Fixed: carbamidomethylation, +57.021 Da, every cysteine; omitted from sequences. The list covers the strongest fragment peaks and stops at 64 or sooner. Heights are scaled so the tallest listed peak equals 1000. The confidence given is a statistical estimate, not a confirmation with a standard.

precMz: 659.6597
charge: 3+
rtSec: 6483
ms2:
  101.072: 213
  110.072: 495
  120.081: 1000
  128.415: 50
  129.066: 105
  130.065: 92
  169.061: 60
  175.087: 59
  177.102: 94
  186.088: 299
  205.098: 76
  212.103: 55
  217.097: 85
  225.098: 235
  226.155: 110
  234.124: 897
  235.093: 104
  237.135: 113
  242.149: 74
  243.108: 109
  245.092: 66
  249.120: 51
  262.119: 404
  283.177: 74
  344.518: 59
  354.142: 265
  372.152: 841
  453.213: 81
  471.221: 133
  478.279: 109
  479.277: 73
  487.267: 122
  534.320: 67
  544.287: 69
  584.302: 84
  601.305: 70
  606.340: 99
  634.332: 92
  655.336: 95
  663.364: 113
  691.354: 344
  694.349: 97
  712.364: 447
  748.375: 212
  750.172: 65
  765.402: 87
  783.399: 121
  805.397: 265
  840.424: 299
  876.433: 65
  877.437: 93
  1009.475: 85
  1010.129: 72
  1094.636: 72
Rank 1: NFGPKGFGFGQGAGALVHSE 99%
Mods: none
Precursor mass error: +1.6 ppm
Share of listed intensity explained: 82%
Source protein: Cysteine and glycine-rich protein 1 (CSRP1, P21291)
Identified fragments: 235.093 -> y2 | 372.152 -> y3 | 471.221 -> y4 | 584.302 -> y5 | 655.336 -> y6 | 712.364 -> y7 | 783.399 -> y8 | 840.424 -> y9 | 262.119 -> b2 | 544.287 -> b5 | 601.305 -> b6 | 748.375 -> b7 | 805.397 -> b8 | 1009.475 -> b10 | 354.142 -> y3-18 | 453.213 -> y4-18 | 694.349 -> y7-18 | 765.402 -> y8-18 | 245.092 -> b2-17 | 234.124 -> a2 | 129.066 -> internal-GA | 177.102 -> internal-FG-28 | 186.088 -> internal-GQ | 205.098 -> internal-FG | 225.098 -> internal-HS | 226.155 -> internal-PK | 237.135 -> internal-VH | 242.149 -> internal-GAL | 243.108 -> internal-GQG | 283.177 -> internal-GPK | 487.267 -> internal-PKGFG | 634.332 -> internal-PKGFGF | 101.072 -> immonium Q | 110.072 -> immonium H | 120.081 -> immonium F

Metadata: Derived from Homo sapiens. The sample: material: prostate tissue, FFPE radical prostatectomy; extract: whole cell protein extract, FASP digest; method: super-SILAC spike-in, SAX fractionation, Q Exactive. Fragmentation used: HCD.